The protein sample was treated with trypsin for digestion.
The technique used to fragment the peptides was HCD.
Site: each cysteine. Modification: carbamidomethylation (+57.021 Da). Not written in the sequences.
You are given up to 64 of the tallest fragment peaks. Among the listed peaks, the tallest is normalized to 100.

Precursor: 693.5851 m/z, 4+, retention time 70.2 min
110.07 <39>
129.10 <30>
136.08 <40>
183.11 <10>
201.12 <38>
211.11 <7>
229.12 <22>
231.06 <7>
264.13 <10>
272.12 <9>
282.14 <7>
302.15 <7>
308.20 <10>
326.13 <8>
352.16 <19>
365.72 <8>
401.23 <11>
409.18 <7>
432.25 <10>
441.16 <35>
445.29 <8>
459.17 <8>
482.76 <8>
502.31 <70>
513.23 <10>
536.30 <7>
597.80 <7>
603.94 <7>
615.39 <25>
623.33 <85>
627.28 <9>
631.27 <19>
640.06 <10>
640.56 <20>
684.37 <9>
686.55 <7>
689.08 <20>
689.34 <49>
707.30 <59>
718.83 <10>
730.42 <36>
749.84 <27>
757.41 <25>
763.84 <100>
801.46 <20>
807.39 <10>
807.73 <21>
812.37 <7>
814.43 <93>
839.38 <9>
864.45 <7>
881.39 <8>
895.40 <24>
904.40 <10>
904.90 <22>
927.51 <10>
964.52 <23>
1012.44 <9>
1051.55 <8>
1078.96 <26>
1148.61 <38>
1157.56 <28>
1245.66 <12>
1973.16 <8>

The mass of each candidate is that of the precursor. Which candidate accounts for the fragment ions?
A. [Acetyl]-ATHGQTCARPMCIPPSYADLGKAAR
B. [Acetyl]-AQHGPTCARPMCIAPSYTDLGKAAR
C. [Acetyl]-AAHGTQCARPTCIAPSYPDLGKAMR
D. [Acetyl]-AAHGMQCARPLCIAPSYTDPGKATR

(A)

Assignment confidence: 0.99
Annotation:
763.84 b13++
623.33 y12++
502.31 y5
707.30 b12++
689.34 prec-NH3++++
136.08 immonium Y
110.07 immonium H
1148.61 y11
201.12 int DL-CO
730.42 y7
1078.96 b19++
615.39 y6
895.40 b16-H2O++
964.52 y9
229.12 int DL
807.73 y22+++ 13C
689.08 prec-H2O++++
801.46 y8
631.27 int PPSYAD
352.16 b3
1245.66 y12
401.23 y8++
640.06 y23++++
308.20 y6++
513.23 b9++
264.13 int PPS-H2O
904.40 b16++
807.39 y22+++
627.28 b11++
482.76 y9++
445.29 y4
365.72 y7++
1051.55 y10
409.18 b4
812.37 b14++
282.14 int PPS